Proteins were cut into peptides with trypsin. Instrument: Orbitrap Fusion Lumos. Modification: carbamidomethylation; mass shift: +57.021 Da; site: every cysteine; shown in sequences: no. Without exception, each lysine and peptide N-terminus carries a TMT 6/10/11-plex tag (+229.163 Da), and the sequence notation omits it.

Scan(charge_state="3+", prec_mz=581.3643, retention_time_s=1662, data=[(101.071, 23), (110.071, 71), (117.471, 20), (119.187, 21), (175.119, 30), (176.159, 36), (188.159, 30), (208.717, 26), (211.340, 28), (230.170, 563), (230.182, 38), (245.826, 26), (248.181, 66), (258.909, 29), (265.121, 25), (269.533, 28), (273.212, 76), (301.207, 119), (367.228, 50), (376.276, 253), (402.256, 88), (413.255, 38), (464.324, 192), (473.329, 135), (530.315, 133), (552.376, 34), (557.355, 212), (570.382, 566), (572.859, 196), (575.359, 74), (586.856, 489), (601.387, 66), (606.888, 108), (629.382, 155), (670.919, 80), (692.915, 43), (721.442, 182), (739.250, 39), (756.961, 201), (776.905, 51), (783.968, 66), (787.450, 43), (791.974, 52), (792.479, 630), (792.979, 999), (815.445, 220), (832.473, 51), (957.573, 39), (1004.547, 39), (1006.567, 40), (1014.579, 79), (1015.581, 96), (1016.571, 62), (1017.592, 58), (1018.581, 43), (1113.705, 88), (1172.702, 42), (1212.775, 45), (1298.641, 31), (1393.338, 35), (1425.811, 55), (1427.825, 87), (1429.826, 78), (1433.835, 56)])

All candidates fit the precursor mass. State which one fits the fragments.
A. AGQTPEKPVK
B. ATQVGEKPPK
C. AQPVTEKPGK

ATQVGEKPPK (B). Tally of matched b and y ions: 3 for A, 17 for B and 3 for C.

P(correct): 99%
Fragment ions: 570.382: y3, 230.170: tag ion, 586.856: b7^2, 376.276: y1, 815.445: b6, 557.355: y6^2, 464.324: y4^2, 721.442: y9^2, 629.382: b4, 473.329: y2, 530.315: b3, 301.207: b1, 606.888: y7^2, 402.256: b2, 1113.705: y6, 670.919: y8^2, 273.212: a1, 575.359: precursor-H2O^3, 601.387: a4, 1212.775: y7, 787.450: a6, 1172.702: b7, 101.071: imm Q